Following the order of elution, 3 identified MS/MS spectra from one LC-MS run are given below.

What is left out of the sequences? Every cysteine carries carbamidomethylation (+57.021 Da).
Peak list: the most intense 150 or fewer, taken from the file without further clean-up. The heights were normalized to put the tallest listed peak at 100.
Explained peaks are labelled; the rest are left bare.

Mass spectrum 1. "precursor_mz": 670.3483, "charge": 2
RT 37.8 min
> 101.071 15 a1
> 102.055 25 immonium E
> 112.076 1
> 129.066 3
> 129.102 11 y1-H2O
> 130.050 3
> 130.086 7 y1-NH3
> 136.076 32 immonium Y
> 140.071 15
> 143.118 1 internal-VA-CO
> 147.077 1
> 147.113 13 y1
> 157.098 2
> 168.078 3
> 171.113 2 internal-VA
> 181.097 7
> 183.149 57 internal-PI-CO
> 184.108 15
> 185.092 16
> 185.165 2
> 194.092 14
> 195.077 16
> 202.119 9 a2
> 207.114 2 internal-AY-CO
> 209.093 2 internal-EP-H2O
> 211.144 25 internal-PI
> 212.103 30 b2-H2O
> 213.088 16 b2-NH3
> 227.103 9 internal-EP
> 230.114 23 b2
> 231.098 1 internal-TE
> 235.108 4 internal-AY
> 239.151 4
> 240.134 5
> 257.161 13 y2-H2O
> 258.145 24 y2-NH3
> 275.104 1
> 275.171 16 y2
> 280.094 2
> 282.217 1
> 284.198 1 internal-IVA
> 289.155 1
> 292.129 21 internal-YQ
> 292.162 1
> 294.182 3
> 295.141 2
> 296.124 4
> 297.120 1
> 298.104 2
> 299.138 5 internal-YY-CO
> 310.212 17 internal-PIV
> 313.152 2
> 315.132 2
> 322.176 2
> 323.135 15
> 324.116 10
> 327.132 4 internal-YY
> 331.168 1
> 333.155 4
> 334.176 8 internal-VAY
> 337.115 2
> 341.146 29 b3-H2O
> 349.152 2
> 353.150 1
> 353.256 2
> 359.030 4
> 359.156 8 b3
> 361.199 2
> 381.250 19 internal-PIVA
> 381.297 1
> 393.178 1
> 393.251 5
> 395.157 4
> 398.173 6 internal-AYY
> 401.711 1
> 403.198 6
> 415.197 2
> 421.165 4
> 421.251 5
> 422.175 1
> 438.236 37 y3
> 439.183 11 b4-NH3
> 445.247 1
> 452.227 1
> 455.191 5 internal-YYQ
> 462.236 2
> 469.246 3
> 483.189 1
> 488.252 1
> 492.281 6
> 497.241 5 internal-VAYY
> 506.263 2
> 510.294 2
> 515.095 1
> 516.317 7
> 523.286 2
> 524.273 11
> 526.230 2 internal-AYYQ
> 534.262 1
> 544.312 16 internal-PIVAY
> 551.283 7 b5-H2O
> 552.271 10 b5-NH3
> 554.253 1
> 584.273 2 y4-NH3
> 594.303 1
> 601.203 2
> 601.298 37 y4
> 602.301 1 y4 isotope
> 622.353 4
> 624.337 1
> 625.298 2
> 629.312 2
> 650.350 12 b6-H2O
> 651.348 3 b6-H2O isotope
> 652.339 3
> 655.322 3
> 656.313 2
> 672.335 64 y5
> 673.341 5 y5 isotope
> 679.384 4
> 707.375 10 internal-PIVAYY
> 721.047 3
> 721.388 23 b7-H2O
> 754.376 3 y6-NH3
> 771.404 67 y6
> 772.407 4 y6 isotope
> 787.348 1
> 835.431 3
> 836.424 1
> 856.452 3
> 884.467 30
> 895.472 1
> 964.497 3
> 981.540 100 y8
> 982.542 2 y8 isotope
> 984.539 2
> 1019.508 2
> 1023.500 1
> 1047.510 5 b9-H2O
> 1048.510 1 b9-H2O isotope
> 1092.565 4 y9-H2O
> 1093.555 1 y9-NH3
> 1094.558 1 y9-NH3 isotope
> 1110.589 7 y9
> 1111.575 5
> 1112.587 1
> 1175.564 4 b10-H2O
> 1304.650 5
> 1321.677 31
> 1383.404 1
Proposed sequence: QTEPIVAYYQK [99%]
Molecular formula: C62H94N14O19
Taxon: Candida albicans

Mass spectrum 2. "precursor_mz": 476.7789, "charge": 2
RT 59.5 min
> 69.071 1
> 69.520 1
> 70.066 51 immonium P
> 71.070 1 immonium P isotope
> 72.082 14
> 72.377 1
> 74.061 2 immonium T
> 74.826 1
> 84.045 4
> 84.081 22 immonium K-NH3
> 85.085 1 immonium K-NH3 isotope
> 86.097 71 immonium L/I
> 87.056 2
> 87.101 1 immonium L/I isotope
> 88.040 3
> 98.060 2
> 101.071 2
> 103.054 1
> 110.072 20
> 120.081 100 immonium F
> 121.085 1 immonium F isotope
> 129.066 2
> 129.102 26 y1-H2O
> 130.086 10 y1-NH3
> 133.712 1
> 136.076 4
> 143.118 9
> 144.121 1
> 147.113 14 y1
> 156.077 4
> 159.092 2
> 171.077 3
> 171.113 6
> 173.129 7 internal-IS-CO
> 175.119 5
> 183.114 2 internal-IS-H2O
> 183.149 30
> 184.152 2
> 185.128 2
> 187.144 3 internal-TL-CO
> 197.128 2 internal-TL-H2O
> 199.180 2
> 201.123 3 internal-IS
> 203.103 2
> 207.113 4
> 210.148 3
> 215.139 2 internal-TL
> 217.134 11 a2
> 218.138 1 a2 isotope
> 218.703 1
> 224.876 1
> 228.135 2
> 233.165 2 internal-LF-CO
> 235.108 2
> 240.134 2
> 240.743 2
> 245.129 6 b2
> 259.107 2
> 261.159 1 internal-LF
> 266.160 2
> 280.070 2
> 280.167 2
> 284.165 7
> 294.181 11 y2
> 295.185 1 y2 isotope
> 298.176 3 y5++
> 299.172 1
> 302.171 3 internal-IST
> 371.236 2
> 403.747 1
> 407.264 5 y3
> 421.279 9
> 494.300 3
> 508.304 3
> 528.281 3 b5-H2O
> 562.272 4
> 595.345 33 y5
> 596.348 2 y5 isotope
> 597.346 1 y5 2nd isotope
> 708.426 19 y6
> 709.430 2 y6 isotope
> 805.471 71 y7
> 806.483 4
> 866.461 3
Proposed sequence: FPISTLFK [99%]
Molecular formula: C48H73N9O11
Taxon: Candida albicans

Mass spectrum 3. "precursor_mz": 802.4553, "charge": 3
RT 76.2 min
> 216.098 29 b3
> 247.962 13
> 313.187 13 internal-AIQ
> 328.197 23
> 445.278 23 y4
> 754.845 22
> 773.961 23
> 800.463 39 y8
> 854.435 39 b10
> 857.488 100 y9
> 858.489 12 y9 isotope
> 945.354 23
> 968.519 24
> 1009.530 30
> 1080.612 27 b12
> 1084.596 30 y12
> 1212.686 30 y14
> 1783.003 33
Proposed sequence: SAGVGPASNILIIGAGGLGGNAIQVAK [90%]
Molecular formula: C105H181N31O33
Taxon: Candida albicans

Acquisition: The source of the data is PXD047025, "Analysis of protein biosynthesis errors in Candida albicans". This sample is of Candida albicans origin. The study develops mass spectrometry and bioinformatics pipelines to detect low-level amino acid misincorporation across the Candida albicans proteome. It compares a wild-type strain with an engineered strain that misincorporates leucine at high levels at CUG codons. Each lysate was split into 8 gel fractions, and the fractions were reinjected using exclusion lists. Sample details: strain: T0; genotype: wild type; material: cells; medium: YPD; time: exponential phase (OD 1.0-1.5). The digest was prepared with trypsin. MS/MS acquired on Q Exactive.